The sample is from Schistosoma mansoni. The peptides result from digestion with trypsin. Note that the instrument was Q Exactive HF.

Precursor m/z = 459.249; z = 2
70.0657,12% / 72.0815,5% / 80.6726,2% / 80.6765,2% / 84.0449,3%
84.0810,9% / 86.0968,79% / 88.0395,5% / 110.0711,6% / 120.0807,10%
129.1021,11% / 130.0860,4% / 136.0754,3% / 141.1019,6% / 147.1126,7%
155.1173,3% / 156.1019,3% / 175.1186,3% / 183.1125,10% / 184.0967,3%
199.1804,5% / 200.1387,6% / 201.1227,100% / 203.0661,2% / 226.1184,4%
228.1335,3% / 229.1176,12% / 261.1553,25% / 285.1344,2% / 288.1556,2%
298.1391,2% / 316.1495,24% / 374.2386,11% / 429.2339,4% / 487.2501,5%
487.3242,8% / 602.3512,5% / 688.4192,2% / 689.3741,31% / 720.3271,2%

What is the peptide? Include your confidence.
1. DLSDLINK (near certain, 99%)

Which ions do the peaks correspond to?
201.12	a2
86.10	immonium L/I
261.16	y2
316.15	b3
229.12	b2
129.10	y1-H2O
374.24	y3
84.08	immonium K-NH3
487.32	y4
147.11	y1
200.14	internal IN-CO
602.35	y5
88.04	a1
429.23	internal LSDL
130.09	y1-NH3
228.13	internal IN
203.07	internal SD
288.16	a3
298.14	b3-H2O

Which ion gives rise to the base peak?
The ion observed at m/z 201.1227 is a2. It represents the first 2 residues (DL), charge 1+, minus CO.

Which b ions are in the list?
b2 and b3.